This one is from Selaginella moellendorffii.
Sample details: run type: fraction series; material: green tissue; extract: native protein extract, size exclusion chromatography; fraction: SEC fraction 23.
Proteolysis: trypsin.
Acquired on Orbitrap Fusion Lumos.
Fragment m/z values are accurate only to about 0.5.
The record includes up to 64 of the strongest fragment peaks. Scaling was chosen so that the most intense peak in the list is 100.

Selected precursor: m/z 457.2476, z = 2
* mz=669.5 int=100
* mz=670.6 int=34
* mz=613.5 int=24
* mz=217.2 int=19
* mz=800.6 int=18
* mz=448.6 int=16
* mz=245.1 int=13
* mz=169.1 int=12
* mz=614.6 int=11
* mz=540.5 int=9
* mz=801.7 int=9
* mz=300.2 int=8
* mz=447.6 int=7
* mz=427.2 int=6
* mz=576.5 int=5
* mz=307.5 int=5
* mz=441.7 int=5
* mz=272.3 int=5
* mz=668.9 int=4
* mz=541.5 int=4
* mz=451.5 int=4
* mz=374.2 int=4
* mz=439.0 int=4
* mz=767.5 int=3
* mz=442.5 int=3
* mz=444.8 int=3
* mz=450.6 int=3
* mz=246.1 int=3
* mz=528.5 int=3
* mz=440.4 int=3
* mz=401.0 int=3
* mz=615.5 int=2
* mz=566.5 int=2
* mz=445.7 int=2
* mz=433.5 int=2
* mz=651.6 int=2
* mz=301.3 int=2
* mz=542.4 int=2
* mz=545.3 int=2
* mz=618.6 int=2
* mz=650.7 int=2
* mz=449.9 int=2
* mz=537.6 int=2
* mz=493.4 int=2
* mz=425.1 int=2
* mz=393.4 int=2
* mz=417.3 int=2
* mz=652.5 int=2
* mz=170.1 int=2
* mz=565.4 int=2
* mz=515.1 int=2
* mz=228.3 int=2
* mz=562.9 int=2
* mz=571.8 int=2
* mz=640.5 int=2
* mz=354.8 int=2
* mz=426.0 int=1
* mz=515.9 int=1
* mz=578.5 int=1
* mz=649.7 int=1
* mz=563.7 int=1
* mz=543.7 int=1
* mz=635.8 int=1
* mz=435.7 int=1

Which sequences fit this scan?
LMEFFVK
Probability correct: 99%

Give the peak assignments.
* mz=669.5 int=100 y5
* mz=670.6 int=34 y5 13C
* mz=613.5 int=24 n/a
* mz=217.2 int=19 a2
* mz=800.6 int=18 y6
* mz=448.6 int=16 p-H2O++
* mz=245.1 int=13 b2
* mz=169.1 int=12 n/a
* mz=614.6 int=11 n/a
* mz=540.5 int=9 y4
* mz=801.7 int=9 y6 13C
* mz=300.2 int=8 n/a
* mz=447.6 int=7 n/a
* mz=427.2 int=6 n/a
* mz=576.5 int=5 n/a
* mz=307.5 int=5 n/a
* mz=441.7 int=5 n/a
* mz=272.3 int=5 n/a
* mz=668.9 int=4 n/a
* mz=541.5 int=4 y4 13C
* mz=451.5 int=4 n/a
* mz=374.2 int=4 b3
* mz=439.0 int=4 n/a
* mz=767.5 int=3 b6
* mz=442.5 int=3 n/a
* mz=444.8 int=3 n/a
* mz=450.6 int=3 n/a
* mz=246.1 int=3 n/a
* mz=528.5 int=3 n/a
* mz=440.4 int=3 n/a
* mz=401.0 int=3 y6++
* mz=615.5 int=2 n/a
* mz=566.5 int=2 n/a
* mz=445.7 int=2 n/a
* mz=433.5 int=2 n/a
* mz=651.6 int=2 n/a
* mz=301.3 int=2 n/a
* mz=542.4 int=2 n/a
* mz=545.3 int=2 n/a
* mz=618.6 int=2 n/a
* mz=650.7 int=2 n/a
* mz=449.9 int=2 n/a
* mz=537.6 int=2 n/a
* mz=493.4 int=2 n/a
* mz=425.1 int=2 n/a
* mz=393.4 int=2 n/a
* mz=417.3 int=2 n/a
* mz=652.5 int=2 n/a
* mz=170.1 int=2 n/a
* mz=565.4 int=2 n/a
* mz=515.1 int=2 n/a
* mz=228.3 int=2 n/a
* mz=562.9 int=2 n/a
* mz=571.8 int=2 n/a
* mz=640.5 int=2 n/a
* mz=354.8 int=2 n/a
* mz=426.0 int=1 n/a
* mz=515.9 int=1 n/a
* mz=578.5 int=1 n/a
* mz=649.7 int=1 n/a
* mz=563.7 int=1 n/a
* mz=543.7 int=1 n/a
* mz=635.8 int=1 n/a
* mz=435.7 int=1 n/a

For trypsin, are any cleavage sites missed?
No missed cleavages.

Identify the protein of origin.
Beta-catenin-like protein 1 N-terminal domain-containing protein (SELMODRAFT_136263, D8TBL3), residues 408 to 414; it is shared, with other genes numbering 1.